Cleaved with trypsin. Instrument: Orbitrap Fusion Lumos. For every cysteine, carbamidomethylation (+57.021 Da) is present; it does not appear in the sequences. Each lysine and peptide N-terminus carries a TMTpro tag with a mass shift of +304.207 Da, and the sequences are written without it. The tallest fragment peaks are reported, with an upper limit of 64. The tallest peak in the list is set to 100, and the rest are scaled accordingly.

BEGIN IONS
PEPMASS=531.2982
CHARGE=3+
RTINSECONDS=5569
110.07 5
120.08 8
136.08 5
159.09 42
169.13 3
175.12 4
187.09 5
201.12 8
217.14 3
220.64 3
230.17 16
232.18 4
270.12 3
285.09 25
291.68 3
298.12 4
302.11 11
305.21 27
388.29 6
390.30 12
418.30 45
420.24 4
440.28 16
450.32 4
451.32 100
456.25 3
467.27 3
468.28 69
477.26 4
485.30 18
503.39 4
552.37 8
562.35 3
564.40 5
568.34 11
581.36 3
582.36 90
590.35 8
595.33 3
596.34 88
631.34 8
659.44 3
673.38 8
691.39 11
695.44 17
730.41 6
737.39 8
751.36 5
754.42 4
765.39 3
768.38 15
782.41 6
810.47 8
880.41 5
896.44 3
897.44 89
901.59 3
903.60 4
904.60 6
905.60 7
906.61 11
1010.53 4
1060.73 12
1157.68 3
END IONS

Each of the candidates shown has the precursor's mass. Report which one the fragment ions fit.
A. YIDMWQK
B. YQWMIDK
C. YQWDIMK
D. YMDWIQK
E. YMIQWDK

The answer is YQWDIMK, option C. Matches (b and y ions) = 3 for A, 5 for B, 10 for C, 2 for D and 2 for E.

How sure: 99%
Annotation: Y immonium 136.08; W immonium 159.09; y2^2 291.68; WD internal 302.11; tag ion 305.21; a1 440.28; y1 451.32; b1 468.28; a2 568.34; y2 582.36; b2 596.34; y3 695.44; a3 754.42; b3-17 765.39; b3 782.41; y4 810.47; b4-17 880.41; b4 897.44; b5 1010.53